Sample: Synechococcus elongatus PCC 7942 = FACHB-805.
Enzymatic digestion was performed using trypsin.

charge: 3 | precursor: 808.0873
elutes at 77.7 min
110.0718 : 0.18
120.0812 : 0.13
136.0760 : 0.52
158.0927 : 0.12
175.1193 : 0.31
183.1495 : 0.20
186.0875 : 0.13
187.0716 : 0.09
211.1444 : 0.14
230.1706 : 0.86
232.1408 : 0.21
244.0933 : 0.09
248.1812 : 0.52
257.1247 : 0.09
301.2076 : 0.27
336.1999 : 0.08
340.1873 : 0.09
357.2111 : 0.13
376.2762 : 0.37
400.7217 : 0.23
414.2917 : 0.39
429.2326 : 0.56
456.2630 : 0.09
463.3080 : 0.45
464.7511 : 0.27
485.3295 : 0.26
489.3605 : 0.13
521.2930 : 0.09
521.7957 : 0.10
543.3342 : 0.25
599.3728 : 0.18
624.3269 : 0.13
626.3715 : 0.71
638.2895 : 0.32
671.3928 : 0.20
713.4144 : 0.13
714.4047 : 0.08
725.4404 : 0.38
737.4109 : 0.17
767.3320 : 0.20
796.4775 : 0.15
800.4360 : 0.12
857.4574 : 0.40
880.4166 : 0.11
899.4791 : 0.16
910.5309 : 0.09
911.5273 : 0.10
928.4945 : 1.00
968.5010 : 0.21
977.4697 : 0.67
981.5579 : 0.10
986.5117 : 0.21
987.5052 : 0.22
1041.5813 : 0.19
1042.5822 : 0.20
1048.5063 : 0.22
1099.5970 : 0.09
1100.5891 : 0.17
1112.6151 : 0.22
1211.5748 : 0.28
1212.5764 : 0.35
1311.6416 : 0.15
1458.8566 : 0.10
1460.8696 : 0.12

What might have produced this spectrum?
  [TMT6plex]-ALEQEGALAVYAPLEGGYEGR (firm)

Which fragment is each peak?
136.0760 = immonium Y, 158.0927 = y1-NH3, 175.1193 = y1, 230.1706 = cleaved tag, 232.1408 = y2, 244.0933 = EGG internal, 301.2076 = b1, 340.1873 = PLE internal, 414.2917 = b2, 543.3342 = b3, 638.2895 = y6, 671.3928 = b4, 767.3320 = y7, 800.4360 = b5, 857.4574 = b6, 880.4166 = y8, 928.4945 = b7, 977.4697 = y9, 1041.5813 = b8, 1042.5822 = b8 isotope, 1048.5063 = y10, 1112.6151 = b9, 1211.5748 = y11, 1212.5764 = y11 isotope

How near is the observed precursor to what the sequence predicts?
Calculation gives m/z 808.0866, hence an error of +0.9 ppm.